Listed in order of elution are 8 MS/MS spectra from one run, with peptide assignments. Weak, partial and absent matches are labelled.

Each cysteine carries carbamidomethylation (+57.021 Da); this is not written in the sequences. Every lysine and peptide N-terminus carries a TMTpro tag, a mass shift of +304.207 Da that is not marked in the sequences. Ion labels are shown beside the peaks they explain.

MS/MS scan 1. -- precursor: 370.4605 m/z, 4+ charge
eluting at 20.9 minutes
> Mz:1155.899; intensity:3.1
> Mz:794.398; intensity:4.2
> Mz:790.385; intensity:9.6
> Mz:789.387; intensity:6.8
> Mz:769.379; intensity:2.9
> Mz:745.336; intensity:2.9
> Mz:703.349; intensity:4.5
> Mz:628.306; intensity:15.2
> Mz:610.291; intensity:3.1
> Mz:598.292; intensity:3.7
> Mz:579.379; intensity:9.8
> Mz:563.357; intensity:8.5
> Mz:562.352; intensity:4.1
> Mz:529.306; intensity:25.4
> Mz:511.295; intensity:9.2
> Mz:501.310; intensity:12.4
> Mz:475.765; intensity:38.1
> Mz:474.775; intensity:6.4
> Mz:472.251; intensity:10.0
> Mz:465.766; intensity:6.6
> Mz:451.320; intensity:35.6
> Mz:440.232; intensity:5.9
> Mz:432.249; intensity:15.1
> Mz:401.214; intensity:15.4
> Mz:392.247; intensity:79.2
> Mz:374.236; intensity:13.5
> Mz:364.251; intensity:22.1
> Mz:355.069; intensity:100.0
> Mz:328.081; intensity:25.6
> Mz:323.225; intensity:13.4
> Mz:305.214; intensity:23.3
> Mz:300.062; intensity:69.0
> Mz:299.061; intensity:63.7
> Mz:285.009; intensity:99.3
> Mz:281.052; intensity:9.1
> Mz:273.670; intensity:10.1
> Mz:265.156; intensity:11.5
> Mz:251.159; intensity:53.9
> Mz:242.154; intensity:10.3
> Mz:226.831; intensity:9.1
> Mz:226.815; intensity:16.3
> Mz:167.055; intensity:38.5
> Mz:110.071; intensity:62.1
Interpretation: no reliable match

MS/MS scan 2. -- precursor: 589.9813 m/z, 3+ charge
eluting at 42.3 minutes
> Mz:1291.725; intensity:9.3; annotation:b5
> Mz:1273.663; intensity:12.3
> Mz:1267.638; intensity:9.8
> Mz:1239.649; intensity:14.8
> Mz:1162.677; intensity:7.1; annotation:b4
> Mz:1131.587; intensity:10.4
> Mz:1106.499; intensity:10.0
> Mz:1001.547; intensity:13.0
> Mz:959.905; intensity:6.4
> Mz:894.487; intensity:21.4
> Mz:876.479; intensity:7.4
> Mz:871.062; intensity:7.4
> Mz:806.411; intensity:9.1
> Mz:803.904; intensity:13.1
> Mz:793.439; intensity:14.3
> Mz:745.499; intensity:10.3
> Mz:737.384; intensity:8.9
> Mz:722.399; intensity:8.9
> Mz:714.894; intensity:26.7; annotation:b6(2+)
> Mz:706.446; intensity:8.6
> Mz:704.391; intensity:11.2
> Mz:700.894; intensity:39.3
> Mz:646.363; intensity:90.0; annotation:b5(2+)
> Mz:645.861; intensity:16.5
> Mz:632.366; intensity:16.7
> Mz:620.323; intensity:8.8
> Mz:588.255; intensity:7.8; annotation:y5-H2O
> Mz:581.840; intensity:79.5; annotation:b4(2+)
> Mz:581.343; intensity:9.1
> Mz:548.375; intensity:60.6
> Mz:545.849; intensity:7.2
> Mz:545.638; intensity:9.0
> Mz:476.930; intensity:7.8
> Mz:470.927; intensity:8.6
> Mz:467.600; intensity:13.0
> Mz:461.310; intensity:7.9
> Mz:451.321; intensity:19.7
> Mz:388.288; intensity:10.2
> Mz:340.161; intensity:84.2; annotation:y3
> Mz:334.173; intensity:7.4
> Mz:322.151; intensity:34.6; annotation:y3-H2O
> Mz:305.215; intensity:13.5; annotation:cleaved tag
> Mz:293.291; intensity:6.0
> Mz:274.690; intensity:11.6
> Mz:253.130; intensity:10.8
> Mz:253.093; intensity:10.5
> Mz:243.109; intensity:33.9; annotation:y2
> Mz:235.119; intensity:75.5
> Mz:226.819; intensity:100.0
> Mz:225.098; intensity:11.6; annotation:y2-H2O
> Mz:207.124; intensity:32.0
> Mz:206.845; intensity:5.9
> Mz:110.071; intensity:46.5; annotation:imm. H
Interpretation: KYFDEHPHS
Conf.: fairly confident
PTMs: only the fixed ones
Elemental formula: C69[13C]14H120N16[15N]4O22
Monoisotopic mass: 1766.9237 Da
Mass error: -0.9 ppm
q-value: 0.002
Source protein: Riboflavin biosynthesis protein (ribC, Q6MMW6)
Order not fixed by the main ion series: K1-D4, H8-S9

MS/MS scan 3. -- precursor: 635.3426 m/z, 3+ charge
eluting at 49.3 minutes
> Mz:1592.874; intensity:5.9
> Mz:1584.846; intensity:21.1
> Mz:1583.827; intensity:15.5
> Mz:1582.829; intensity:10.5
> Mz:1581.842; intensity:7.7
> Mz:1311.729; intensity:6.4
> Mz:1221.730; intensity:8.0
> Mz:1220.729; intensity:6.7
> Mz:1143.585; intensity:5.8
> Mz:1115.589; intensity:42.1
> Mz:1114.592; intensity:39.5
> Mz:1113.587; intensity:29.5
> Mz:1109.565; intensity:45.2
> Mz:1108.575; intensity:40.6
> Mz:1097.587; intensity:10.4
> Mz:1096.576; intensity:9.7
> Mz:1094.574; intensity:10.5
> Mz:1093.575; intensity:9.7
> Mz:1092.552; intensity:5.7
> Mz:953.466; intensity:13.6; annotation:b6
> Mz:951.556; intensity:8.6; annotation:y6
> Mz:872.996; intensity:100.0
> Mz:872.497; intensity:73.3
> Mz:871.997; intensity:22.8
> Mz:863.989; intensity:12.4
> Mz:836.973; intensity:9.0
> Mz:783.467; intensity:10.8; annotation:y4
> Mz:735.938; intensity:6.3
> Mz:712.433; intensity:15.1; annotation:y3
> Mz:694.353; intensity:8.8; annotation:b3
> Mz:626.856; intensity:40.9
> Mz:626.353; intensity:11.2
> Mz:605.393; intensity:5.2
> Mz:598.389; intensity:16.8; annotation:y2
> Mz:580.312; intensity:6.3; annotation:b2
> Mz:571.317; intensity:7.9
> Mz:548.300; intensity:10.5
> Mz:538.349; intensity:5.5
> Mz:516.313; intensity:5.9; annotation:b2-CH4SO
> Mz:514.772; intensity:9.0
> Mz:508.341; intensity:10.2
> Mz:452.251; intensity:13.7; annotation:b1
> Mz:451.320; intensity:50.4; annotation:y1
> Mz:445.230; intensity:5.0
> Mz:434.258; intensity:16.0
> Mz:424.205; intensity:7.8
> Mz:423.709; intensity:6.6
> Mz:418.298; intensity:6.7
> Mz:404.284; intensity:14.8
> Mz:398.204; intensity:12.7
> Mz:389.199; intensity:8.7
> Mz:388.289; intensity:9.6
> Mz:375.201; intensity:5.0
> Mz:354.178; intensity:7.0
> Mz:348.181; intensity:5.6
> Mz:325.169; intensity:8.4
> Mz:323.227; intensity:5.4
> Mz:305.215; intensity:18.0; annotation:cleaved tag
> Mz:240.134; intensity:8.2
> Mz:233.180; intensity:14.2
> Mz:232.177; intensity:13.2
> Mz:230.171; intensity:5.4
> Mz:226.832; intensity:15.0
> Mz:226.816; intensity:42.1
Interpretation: M(+15.99)QNTSAPAANFK
Conf.: fairly confident
PTMs: oxidation on M1
Elemental formula: C70[13C]14H136N18[15N]4O25S
Monoisotopic mass: 1903.0119 Da
Mass error: -3.1 ppm
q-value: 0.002
Source protein: DUF306 domain-containing protein (Bd2650, Q6MJW6)
Order not fixed by the main ion series: T4-A6, P7-A8

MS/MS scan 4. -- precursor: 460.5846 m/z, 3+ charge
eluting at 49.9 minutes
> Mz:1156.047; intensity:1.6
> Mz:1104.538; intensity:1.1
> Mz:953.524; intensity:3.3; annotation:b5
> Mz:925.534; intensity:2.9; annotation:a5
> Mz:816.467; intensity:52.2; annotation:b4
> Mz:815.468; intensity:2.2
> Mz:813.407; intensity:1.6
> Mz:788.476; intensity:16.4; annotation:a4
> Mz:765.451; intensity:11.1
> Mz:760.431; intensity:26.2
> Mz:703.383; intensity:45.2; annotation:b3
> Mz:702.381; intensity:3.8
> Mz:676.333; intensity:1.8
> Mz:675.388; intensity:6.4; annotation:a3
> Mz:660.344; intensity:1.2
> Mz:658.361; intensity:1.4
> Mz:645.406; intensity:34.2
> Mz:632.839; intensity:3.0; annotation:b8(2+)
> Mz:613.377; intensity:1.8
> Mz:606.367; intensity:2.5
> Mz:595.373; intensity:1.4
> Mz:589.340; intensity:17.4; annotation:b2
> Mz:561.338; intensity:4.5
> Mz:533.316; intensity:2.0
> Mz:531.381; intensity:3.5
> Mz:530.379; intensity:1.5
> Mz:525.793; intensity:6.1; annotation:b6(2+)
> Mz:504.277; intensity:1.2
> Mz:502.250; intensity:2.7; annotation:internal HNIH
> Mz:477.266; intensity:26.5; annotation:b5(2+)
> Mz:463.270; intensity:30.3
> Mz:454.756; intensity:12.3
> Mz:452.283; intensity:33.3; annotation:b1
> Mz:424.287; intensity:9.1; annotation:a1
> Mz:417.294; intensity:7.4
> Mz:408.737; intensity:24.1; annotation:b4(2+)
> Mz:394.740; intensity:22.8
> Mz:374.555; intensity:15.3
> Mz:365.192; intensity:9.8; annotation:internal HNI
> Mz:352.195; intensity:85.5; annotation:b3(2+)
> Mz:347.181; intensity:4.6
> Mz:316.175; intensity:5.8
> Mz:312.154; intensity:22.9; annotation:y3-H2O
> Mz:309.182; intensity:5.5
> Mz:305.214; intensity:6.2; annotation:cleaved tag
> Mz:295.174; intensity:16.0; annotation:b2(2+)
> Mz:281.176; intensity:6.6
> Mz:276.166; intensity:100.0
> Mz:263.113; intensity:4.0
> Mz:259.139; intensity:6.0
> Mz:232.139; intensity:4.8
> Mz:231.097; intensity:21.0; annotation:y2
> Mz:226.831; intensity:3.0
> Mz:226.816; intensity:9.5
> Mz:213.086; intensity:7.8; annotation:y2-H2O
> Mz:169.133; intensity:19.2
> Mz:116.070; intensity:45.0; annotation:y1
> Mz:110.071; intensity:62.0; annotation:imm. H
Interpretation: FHNIHPVDP
Conf.: confident
PTMs: only the fixed ones
Elemental formula: C58[13C]7H95N15[15N]2O16
Monoisotopic mass: 1378.7318 Da
Mass error: +0.1 ppm
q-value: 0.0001
Source protein: Amino acid ABC transporter, periplasmic amino acid-binding (Bd2089, Q6MLC3)
Order not fixed by the main ion series: none

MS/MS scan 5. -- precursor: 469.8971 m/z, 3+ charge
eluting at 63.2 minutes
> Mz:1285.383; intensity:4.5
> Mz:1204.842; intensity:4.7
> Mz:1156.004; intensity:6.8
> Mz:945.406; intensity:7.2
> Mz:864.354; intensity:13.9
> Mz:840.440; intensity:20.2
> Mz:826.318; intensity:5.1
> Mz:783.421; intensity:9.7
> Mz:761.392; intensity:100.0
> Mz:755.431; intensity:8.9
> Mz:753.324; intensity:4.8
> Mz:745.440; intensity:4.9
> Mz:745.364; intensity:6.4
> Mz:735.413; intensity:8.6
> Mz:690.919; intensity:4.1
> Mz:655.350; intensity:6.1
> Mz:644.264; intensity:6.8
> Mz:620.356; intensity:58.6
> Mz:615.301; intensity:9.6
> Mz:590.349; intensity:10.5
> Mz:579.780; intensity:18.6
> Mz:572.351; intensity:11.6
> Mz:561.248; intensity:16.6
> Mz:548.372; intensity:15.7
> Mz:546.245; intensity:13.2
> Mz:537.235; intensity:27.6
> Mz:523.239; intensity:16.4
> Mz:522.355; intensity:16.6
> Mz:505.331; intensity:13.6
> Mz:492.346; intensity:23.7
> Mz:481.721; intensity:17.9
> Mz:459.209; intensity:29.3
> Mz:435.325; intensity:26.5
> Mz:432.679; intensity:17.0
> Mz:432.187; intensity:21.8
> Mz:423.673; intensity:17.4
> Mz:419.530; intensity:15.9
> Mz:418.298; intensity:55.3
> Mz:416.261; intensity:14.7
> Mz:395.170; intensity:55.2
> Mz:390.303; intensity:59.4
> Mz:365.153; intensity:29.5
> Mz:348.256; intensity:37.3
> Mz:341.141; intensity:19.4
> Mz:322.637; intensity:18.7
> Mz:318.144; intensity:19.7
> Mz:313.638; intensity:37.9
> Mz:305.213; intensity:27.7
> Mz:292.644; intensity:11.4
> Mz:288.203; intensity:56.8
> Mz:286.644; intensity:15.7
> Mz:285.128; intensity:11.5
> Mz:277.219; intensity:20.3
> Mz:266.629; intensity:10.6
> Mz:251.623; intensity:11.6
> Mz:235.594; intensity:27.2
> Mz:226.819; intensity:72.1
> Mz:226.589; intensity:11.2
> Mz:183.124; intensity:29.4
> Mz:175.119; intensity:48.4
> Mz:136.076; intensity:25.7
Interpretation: unknown

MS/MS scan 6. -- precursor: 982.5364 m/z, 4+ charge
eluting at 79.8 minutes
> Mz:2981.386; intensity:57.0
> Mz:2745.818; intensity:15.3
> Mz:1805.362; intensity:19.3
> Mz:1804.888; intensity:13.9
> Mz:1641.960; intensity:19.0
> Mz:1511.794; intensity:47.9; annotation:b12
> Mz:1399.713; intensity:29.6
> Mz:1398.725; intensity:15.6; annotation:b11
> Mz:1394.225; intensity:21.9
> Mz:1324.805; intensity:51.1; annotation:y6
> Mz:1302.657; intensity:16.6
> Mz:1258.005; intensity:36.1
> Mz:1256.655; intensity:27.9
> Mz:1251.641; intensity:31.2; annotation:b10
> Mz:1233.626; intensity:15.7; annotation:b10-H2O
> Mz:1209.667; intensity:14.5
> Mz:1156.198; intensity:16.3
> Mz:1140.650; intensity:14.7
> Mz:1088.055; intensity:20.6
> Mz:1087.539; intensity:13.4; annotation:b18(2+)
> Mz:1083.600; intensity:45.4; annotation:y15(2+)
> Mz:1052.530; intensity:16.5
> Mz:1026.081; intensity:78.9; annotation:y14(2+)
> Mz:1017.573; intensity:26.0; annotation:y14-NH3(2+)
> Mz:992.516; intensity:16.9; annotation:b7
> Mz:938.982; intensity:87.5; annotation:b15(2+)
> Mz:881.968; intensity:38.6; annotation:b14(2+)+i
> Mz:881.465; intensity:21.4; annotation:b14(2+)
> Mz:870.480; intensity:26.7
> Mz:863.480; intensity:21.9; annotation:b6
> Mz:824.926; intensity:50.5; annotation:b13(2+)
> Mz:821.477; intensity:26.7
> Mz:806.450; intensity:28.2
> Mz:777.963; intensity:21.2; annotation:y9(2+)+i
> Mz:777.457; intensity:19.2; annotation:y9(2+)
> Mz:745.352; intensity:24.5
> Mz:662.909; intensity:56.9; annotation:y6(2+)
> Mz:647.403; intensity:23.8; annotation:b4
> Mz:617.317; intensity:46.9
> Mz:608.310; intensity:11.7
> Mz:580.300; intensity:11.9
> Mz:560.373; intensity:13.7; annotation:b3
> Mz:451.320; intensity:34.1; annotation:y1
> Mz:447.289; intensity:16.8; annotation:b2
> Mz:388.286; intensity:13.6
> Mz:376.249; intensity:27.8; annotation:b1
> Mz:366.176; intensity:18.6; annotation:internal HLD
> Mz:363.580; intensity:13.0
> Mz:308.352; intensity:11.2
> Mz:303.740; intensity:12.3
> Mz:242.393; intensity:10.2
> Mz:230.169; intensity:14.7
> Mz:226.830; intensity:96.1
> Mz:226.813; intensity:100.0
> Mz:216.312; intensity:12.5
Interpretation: AALSTDETTGFIHLDPEALSGATPETNKK
Conf.: confident
PTMs: only the fixed ones
Elemental formula: C154[13C]21H283N37[15N]6O57
Monoisotopic mass: 3926.1095 Da
Mass error: +1.8 ppm
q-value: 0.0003
Source protein: Uncharacterized protein (Bd0082, Q6MRJ7)
Order not fixed by the main ion series: T5-D6, T8-G10, P16-A18, L19-S20, G21-T23, P24-K28

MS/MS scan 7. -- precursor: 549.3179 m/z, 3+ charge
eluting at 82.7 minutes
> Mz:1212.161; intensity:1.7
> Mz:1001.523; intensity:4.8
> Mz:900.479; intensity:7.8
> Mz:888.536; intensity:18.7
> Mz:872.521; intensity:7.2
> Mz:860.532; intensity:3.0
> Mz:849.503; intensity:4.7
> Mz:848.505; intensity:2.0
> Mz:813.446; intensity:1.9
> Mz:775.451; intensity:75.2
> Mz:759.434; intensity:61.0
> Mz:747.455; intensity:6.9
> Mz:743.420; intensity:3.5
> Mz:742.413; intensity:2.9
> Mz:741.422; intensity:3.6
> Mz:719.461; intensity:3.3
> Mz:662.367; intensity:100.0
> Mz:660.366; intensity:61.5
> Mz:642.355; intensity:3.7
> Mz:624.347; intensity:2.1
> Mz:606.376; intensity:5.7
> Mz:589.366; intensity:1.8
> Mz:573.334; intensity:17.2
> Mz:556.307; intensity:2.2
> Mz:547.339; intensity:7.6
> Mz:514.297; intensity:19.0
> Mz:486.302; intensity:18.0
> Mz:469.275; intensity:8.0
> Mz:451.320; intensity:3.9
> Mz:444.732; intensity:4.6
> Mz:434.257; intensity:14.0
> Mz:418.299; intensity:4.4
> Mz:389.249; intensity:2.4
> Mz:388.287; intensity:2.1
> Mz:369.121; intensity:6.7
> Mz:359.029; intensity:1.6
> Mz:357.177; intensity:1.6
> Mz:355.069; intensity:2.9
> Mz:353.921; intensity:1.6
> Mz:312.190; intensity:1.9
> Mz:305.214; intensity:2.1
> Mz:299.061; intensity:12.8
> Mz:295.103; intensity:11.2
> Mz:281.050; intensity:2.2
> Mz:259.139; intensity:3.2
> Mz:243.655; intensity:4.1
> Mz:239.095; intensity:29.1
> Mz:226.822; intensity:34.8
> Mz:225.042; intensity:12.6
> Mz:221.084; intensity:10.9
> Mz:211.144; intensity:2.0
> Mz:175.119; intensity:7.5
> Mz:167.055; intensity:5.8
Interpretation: no peptide assigned

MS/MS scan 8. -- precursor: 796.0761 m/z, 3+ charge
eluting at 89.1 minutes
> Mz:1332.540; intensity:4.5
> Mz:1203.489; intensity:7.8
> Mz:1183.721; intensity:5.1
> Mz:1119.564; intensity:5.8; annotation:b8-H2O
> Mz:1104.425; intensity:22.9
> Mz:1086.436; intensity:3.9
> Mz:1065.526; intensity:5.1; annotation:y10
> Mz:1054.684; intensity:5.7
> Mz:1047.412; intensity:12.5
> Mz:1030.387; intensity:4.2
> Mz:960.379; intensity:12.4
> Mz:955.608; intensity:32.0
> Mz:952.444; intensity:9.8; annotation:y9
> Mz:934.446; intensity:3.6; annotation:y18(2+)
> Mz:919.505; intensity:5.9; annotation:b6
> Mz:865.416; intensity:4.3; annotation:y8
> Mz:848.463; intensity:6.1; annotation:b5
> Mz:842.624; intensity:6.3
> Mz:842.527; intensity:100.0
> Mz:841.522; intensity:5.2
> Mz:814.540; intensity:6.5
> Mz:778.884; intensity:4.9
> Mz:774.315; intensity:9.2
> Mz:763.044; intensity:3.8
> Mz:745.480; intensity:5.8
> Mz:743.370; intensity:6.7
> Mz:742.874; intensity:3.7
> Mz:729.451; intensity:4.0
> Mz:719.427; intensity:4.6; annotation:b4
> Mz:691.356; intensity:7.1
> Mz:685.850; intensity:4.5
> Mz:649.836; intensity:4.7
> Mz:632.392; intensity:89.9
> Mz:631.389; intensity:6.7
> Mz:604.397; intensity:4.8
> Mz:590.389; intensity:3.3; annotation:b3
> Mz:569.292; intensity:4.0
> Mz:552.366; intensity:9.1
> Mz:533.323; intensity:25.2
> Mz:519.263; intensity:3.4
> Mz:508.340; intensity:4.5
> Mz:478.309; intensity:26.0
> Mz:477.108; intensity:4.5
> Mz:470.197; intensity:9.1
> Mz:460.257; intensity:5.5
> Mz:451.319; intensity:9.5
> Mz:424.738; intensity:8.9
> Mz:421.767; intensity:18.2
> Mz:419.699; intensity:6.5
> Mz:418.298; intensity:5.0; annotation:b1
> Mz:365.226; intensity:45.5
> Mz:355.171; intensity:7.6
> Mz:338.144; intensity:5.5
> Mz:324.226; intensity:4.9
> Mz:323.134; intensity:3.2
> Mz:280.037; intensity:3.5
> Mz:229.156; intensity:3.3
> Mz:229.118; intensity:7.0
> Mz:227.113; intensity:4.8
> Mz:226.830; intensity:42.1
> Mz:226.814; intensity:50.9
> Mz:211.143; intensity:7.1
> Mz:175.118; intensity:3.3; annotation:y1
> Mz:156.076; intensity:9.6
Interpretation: LTAEEAMSLAISEAYQGAAR
Conf.: fairly confident
PTMs: only the fixed ones
Elemental formula: C96[13C]7H169N25[15N]2O35S
Monoisotopic mass: 2385.2171 Da
Mass error: -4.4 ppm
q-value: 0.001
Source protein: Riboflavin biosynthesis protein RibD (ribD, Q6MHJ9)
Order not fixed by the main ion series: M7-A10, E13-A19

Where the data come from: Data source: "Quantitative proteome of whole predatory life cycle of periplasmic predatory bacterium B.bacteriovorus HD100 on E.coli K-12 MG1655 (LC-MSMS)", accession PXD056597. Taxon: Bdellovibrio bacteriovorus HD100. Conditions of this sample: strain: HD100 and K-12 MG1655; material: cell pellet; genotype: wild type; medium: Ca/HEPES buffer. Peptides were produced with trypsin as the protease. Instrument used: Orbitrap Fusion Lumos.